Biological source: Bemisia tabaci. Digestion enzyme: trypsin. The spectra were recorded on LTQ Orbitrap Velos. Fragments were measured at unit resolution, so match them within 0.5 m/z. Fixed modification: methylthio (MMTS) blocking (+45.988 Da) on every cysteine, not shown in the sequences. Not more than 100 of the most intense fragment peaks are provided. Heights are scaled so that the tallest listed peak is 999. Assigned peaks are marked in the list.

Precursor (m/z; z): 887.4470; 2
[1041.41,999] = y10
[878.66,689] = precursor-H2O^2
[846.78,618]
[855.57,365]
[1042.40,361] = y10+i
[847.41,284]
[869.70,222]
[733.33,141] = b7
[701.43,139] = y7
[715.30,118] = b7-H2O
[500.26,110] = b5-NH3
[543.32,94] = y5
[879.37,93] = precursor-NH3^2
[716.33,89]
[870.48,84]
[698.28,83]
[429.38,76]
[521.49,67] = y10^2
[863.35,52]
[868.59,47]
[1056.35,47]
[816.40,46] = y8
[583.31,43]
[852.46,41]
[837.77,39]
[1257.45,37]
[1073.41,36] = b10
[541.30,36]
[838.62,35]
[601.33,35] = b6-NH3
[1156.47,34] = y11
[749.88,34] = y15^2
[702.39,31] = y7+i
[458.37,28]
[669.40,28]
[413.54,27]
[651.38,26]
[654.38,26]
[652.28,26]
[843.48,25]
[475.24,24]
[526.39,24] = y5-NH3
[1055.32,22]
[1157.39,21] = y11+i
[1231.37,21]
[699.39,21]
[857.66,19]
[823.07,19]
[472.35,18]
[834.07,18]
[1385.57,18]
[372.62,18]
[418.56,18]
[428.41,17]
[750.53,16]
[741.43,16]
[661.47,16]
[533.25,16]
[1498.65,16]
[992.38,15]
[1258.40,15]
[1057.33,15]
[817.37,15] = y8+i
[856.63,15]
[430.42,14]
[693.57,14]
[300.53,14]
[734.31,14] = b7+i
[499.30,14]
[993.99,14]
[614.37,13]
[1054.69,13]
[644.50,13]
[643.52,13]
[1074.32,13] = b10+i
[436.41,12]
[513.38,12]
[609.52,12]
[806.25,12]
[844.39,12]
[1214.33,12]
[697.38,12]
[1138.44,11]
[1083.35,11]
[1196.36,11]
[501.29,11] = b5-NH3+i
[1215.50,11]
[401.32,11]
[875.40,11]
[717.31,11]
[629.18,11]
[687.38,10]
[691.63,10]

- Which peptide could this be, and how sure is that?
  1. QM[+15.9949]LGATDPKDSAPGTIR	high